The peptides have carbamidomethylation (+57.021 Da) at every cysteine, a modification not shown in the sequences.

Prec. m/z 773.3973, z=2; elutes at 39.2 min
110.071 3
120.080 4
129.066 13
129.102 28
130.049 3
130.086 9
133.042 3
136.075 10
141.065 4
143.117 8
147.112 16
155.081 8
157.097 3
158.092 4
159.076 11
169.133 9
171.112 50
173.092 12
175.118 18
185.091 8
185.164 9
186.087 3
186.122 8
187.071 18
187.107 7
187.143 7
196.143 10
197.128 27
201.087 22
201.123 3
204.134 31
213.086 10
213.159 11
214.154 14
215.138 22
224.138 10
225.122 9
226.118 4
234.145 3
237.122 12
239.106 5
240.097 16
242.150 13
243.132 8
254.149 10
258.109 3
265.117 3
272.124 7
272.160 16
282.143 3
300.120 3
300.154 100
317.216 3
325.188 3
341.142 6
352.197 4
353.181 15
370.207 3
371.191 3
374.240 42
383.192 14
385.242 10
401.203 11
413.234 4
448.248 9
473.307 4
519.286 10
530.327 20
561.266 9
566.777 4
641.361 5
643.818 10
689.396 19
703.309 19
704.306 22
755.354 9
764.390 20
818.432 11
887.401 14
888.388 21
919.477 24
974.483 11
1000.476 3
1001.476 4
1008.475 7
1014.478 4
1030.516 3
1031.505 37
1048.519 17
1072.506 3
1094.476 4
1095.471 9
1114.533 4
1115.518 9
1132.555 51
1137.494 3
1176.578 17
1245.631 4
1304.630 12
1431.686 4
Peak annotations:
158.092  y_1-NH3
175.118  y_1
214.154  a_2
224.138  b_2-H2O
225.122  b_2-NH3
242.150  b_2
254.149  LAS-H2O internal
272.160  LAS internal
282.143  EGL-H2O internal
300.154  EGL internal
352.197  b_3-H2O
353.181  b_3-NH3
370.207  b_3
371.191  EGLA internal
401.203  y_8-NH3++
448.248  y_4
519.286  y_5
643.818  y_12-H2O++
689.396  y_7
764.390  precursor-H2O++
818.432  y_8
919.477  y_9
1030.516  y_10-H2O
1031.505  y_10-NH3
1048.519  y_10
1176.578  y_11
1304.630  y_12
Rank 1: QLQQETEGLASVSR (near certain)
Calculated monoisotopic mass: 1544.7794 Da | Precursor mass error: +0.4 ppm | Bonds covered: 9 of 13 | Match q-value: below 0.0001 | Species: Phaeocystis antarctica

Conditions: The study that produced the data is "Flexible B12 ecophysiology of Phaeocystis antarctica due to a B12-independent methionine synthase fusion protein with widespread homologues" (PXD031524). Taxon: Phaeocystis antarctica. Protein digestion was performed with trypsin. The instrument used was Q Exactive.